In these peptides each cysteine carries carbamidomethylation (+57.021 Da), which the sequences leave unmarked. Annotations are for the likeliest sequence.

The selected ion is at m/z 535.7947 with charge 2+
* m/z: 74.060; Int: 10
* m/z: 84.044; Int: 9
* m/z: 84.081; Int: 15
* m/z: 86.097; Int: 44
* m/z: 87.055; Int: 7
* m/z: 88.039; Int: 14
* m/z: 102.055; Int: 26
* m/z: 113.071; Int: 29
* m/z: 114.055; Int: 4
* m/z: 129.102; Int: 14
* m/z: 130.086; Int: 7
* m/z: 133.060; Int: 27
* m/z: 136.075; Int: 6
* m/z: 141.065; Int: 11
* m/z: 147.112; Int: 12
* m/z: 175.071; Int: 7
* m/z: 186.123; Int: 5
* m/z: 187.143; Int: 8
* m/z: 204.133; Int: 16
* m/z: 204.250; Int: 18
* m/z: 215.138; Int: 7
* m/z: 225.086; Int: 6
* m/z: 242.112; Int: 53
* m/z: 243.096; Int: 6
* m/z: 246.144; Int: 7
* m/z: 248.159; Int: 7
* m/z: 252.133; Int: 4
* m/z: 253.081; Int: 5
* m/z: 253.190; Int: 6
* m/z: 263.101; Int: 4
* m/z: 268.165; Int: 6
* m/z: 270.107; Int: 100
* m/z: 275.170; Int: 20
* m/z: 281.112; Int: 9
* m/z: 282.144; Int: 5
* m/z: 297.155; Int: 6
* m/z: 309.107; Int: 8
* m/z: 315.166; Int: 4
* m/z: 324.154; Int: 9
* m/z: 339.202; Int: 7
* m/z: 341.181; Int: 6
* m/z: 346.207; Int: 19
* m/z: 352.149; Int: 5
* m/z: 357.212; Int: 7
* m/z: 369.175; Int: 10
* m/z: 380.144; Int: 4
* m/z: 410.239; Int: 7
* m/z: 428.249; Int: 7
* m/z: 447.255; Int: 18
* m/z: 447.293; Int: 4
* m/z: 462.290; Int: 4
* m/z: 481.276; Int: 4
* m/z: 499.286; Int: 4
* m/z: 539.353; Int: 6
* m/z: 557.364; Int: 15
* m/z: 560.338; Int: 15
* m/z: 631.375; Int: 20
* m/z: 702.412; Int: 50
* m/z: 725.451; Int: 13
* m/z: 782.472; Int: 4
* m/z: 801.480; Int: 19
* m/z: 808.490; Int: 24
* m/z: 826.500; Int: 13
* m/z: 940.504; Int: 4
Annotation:
y1 +K: 147.112
y2 +G: 204.133
y3 +A: 275.170
y4 +A: 346.207
y5 +T: 447.255
y6 +L: 560.338
y7 +A: 631.375
y8 +A: 702.412
y9 +V: 801.480
b1 +[+26.0157]-N: 141.065
b2 +E: 270.107
b3 +V: 369.175
y1-H2O: 129.102
y1-NH3: 130.086
y2-H2O: 186.123
b2-NH3: 253.081
b3-NH3: 352.149
a1: 113.071
a2: 242.112
a3: 341.181
internal-LT-CO: 187.143
internal-LT: 215.138
internal-AALT: 357.212
imm T: 74.060
imm E-H2O: 84.044
imm K-NH3: 84.081
imm L/I: 86.097
imm N: 87.055
imm E: 102.055
Top candidate: [+26.0157]-NEVAALTAAGK, probability 0.80; else other, probability 0.20

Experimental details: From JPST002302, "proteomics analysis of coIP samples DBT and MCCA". Sample from Mus musculus. Sample conditions: treatment: anti-DBT antibody pull-down. The protease here was trypsin. The measurements used Q Exactive as the mass spectrometer and HCD for fragmentation.